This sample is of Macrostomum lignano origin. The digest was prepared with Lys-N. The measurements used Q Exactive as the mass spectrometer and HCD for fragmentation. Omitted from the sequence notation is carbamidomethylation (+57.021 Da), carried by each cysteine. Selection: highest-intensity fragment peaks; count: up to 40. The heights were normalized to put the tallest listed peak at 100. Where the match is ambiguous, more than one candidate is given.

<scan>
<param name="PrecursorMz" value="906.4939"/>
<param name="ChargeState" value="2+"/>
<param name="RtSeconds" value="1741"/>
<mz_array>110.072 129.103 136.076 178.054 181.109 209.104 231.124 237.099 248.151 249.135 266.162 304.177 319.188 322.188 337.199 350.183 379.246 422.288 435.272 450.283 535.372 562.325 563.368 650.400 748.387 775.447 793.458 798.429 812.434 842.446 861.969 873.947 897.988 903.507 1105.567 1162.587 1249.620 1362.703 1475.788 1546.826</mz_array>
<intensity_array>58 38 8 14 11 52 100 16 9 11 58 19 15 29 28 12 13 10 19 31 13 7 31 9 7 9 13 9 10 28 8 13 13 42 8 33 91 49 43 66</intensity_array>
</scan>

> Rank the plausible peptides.
KHALISGSDQGRPLYVA (confident, 99%)

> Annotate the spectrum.
  110.072 imm(H)
  136.076 imm(Y)
  181.109 internal HA-CO
  209.104 internal HA
  248.151 b2-H2O
  249.135 b2-NH3
  266.162 b2
  319.188 b3-H2O
  322.188 internal HAL
  337.199 b3
  422.288 a4
  435.272 internal HALI
  450.283 b4
  535.372 a5
  562.325 y5
  563.368 b5
  650.400 b6
  775.447 y7
  812.434 b15++
  842.446 y16++
  861.969 b16++
  897.988 precursor-NH3++
  903.507 y8
  1105.567 y10
  1162.587 y11
  1249.620 y12
  1362.703 y13
  1475.788 y14
  1546.826 y15

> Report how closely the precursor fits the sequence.
Referenced to the computed m/z of 906.4918, the error is +2.4 ppm.